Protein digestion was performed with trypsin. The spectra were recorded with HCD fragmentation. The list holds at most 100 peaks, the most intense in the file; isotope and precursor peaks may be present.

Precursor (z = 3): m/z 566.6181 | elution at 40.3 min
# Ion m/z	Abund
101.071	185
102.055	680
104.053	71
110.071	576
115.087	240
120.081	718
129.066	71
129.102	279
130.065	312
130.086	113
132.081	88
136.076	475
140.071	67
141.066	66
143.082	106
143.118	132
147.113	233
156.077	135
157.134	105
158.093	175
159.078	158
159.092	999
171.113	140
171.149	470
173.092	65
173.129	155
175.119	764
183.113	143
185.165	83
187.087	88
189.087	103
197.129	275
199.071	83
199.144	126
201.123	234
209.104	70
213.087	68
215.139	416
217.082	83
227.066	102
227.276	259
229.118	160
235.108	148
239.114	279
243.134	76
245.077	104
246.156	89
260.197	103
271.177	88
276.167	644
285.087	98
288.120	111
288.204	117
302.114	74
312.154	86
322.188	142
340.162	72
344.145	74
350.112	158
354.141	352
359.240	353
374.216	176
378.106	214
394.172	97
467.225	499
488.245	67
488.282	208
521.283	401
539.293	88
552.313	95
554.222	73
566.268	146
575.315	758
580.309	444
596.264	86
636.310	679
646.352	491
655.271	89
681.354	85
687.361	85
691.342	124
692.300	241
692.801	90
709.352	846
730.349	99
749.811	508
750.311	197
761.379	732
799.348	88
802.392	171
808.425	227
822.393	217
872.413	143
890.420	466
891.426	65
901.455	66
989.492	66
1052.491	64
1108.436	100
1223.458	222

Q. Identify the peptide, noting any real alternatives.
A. THDLLEVEDASEAIR
Conf.: near certain, 99%

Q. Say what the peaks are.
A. imm(E) 102.055, imm(H) 110.071, y1-17 158.093, y1 175.119, b2 239.114, y2-17 271.177, internal ASE 288.120, y2 288.204, internal VED 344.145, b3 354.141, y3 359.240, b4 467.225, y4 488.282, a5 552.313, y5 575.315, b5 580.309, y6 646.352, a6 681.354, b6-18 691.342, b6 709.352, y7 761.379, b7 808.425, y8-18 872.413, y8 890.420, y8 13C 891.426, y9 989.492, b9 1052.491

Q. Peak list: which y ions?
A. y1, y2, y3, y4, y5, y6, y7, y8 and y9.

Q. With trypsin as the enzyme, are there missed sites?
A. No.